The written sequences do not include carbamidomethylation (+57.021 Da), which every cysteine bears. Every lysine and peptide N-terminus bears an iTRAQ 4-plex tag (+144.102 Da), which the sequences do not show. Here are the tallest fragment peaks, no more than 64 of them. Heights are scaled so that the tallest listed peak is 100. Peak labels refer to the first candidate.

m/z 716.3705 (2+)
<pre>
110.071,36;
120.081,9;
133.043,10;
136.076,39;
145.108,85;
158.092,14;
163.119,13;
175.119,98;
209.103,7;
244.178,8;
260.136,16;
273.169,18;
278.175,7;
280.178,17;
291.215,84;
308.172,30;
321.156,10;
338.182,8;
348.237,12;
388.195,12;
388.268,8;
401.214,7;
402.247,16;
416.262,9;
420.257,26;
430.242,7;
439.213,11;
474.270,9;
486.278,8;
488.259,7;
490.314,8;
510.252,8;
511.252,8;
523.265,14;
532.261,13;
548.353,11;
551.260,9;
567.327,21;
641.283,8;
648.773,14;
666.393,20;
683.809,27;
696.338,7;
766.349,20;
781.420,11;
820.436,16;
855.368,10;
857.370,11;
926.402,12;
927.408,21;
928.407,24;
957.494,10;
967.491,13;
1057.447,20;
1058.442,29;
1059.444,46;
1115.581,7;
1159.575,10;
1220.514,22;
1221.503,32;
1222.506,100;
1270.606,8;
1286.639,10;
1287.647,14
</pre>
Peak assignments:
120.081,Imm-F
136.076,Imm-Y
145.108,intact tag
273.169,b1
291.215,y1
402.247,y2-H2O
420.257,y2
488.259,b3
567.327,y3
666.393,y4
766.349,b5
781.420,y5
1159.575,y8
First choice: QTNYDVFEK, probability 99%
Molecular formula: C59[13C]6H98N14[15N]2O20 | Monoisotopic mass: 1430.7285 Da | Share of listed intensity explained: 29% | Bonds covered: 7 of 8 | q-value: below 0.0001 | Protein match: Small ribosomal subunit protein uS15m (Mrps15, Q9DC71) | Location: 173-181 | Organism: Mus musculus | Observed mass: 1430.726 Da | Residues whose order the peaks leave open: T2-N3

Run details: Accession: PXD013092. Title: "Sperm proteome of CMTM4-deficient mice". The sample under study is from Mus musculus. Recorded for this sample: material: sperm; itraq mix: Cmtm4 knockout and wild type. Proteins were subjected to digestion with trypsin. Acquisition instrument: Q Exactive.